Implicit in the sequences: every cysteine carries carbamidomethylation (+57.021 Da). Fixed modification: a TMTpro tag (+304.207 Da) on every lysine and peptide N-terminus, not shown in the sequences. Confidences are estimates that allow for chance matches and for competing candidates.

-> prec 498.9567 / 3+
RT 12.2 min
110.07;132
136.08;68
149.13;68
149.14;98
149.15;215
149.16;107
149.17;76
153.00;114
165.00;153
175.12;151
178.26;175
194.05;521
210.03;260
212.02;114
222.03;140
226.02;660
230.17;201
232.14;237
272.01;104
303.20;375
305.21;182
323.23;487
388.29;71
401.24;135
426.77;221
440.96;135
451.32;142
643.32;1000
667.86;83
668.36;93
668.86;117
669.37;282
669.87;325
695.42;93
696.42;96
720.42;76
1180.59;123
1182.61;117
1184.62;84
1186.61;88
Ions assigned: [(175.12, "y1+"), (232.14, "y2+"), (305.21, "intact tag"), (426.77, "b2++"), (643.32, "y6+")]
Peptide: KDPNAEGR (90%)
PTMs: only the fixed ones
Chemical formula: C51[13C]14H109N15[15N]4O20
Theoretical neutral mass: 1493.8447 Da
Bonds covered: 3 of 7
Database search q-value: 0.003
Source protein: Activating signal cointegrator 1 complex subunit 1 (Ascc1, Q9D8Z1)

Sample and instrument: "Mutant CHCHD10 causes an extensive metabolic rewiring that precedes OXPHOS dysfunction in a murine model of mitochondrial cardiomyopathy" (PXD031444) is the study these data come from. The origin of the sample is Mus musculus. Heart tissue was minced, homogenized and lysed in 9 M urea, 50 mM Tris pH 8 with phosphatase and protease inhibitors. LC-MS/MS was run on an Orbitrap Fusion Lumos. Sample details: material: heart. Proteolysis: trypsin. Instrument and fragmentation method: Orbitrap Fusion Lumos, HCD.